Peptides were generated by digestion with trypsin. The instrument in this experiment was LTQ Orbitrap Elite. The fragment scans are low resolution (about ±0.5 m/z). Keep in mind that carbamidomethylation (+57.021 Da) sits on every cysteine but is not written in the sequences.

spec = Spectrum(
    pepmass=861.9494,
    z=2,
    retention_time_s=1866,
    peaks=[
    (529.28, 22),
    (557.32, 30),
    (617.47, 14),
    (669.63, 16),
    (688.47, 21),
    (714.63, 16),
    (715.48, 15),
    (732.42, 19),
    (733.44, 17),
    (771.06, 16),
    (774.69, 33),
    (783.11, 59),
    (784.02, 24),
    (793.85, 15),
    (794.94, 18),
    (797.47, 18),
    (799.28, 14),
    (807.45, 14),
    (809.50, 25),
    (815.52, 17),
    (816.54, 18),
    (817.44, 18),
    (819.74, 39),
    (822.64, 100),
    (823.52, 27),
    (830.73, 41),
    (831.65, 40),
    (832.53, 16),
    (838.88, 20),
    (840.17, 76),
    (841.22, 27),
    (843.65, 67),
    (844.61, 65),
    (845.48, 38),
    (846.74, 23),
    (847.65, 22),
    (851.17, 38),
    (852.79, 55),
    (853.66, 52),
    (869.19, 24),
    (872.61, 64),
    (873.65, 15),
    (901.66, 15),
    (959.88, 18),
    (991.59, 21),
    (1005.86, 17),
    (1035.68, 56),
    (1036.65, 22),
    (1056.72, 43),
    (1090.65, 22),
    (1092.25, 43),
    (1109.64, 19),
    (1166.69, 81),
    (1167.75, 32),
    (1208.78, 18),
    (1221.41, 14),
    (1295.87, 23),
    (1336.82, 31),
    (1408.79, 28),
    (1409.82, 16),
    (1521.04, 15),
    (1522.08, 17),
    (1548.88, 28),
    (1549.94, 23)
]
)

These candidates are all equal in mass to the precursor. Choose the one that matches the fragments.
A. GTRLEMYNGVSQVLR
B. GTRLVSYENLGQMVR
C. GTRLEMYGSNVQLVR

Chosen: C (GTRLEMYGSNVQLVR). Counting the matched b and y ions gives 13 for A, 7 for B and 15 for C.

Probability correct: 0.99
Ions assigned: y7 = 815.52; y8 = 872.61; y9 = 1035.68; y10 = 1166.69; y11 = 1295.87; y12 = 1408.79; y13++ = 783.11; b5 = 557.32; b6 = 688.47; b10 = 1109.64; b11 = 1208.78; b12 = 1336.82; b14 = 1548.88; prec-H2O++ = 852.79; y8 isotope = 873.65; y9 isotope = 1036.65; y10 isotope = 1167.75; y12 isotope = 1409.82; b14 isotope = 1549.94